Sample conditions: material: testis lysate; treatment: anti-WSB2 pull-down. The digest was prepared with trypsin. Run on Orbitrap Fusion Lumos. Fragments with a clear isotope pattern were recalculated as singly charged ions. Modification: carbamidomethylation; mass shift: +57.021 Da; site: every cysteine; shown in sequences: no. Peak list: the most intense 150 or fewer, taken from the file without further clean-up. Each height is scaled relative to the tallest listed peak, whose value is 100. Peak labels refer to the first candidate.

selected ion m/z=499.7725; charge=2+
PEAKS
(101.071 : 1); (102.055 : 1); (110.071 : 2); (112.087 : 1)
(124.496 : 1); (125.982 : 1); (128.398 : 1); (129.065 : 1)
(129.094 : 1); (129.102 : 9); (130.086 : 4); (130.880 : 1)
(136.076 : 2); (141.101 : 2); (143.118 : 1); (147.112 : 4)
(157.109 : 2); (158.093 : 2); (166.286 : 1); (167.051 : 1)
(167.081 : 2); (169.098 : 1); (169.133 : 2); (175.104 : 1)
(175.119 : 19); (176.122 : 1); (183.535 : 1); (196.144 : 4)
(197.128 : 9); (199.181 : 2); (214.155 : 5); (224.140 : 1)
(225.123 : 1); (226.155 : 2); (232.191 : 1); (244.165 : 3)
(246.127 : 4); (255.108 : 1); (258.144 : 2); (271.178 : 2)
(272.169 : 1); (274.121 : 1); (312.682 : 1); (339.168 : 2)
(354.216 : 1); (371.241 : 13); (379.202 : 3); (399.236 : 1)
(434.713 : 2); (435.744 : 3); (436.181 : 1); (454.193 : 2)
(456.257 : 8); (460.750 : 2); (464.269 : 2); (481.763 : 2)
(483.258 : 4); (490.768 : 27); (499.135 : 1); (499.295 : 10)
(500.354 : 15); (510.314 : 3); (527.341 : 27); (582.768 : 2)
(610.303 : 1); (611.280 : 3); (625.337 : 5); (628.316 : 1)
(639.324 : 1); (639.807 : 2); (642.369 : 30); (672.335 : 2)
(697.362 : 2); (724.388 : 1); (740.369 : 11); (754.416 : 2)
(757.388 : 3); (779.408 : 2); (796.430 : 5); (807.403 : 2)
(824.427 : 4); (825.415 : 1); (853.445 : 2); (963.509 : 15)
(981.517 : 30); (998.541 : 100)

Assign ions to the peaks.
175.119: y1 | 371.241: y3 | 527.341: y4 | 642.369: y5 | 379.202: y6^2 | 435.744: y7^2 | 824.427: b7 | 157.109: y1-H2O | 158.093: y1-NH3 | 354.216: y3-NH3 | 510.314: y4-NH3 | 625.337: y5-NH3 | 312.682: y5-H2O^2 | 740.369: y6-NH3 | 224.140: b2-H2O | 225.123: b2-NH3 | 339.168: b3-H2O | 454.193: b4-H2O | 611.280: b5-NH3 | 807.403: b7-NH3 | 101.071: a1 | 214.155: a2 | 796.430: a7 | 490.768: precursor-H2O^2 | 998.541: precursor | 169.133: int. PV-CO | 197.128: int. PV | 112.087: imm. R-NH3 | 176.122: y1 iso1

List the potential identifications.
QLDDRPVR
How sure: 0.99

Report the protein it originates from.
Centrosomal protein of 72 kDa (CEP72, Q9P209, Homo sapiens), residues 133 to 140; it is shared, with other genes numbering 1.

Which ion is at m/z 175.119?
The m/z 175.119 peak is y1, meaning the last residue (R), charge 1+.